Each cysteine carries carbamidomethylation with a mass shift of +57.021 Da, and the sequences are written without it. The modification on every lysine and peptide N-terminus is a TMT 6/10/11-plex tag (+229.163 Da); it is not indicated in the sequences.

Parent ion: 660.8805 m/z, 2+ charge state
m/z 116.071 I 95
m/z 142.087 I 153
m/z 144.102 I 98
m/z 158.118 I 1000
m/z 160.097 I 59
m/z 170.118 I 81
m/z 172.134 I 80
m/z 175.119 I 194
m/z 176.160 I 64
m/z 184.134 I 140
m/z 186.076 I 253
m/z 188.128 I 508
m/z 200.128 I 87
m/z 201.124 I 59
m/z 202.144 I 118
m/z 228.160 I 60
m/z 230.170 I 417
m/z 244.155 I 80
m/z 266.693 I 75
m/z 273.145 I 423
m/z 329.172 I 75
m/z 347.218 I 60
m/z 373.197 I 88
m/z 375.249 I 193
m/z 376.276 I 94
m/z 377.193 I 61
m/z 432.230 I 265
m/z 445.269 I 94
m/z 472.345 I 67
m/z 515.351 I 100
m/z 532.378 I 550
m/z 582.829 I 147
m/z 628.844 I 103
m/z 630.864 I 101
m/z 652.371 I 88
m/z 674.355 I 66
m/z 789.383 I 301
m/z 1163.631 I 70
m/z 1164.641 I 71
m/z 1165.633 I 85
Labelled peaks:
y1: 175.119
intact tag: 230.170
b2: 432.230
y5^2: 445.269
y2-NH3: 515.351
y2: 532.378
prec-NH3^2: 652.371
b4: 674.355
b5: 789.383
Peptide: SDLEDKR - fairly high, 95%
PTMs: only the fixed ones
Monoisotopic mass: 1319.7451 Da
Precursor error: +1.0 ppm
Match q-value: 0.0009

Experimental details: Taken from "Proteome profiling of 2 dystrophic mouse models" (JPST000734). This sample is of Mus musculus origin. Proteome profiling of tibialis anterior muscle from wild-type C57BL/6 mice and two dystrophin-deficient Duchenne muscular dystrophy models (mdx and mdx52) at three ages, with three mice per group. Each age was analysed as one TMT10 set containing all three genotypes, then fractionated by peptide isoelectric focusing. Sample details: strain: C57BL/6 background; material: tibialis anterior muscle; health: mixed: healthy and Duchenne muscular dystrophy models; time: 80 weeks of age; multiplexed genotypes: wild type, mdx, mdx52 (3 mice each); fraction: IEF fraction 48. enzyme=trypsin. Spectra from Q Exactive, fragmentation method HCD.